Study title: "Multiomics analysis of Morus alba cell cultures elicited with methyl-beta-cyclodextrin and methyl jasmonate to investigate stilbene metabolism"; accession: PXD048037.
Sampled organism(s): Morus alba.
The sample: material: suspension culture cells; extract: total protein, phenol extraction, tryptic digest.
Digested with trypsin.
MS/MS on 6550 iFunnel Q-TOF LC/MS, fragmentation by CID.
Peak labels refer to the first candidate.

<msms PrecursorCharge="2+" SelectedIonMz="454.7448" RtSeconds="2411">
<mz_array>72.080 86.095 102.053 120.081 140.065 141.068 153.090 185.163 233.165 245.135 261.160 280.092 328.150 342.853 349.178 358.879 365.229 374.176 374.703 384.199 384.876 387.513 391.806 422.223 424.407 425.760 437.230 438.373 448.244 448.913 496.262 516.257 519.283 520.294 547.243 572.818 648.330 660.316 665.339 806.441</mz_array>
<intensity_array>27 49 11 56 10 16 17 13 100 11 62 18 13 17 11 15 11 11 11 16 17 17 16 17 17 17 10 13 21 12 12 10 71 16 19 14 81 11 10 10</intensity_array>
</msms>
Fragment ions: 86.095 imm(L/I), 120.081 imm(F), 233.165 a2, 261.160 b2, 349.178 y3, 519.283 y5, 648.330 y6
Best hit: FLEGISSR [90%]
PTMs: none
Chemical formula: C40H65N11O13
Monoisotopic mass: 907.4763 Da
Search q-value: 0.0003
Residues whose order the peaks leave open: F1-L2, G4-I5, S6-R8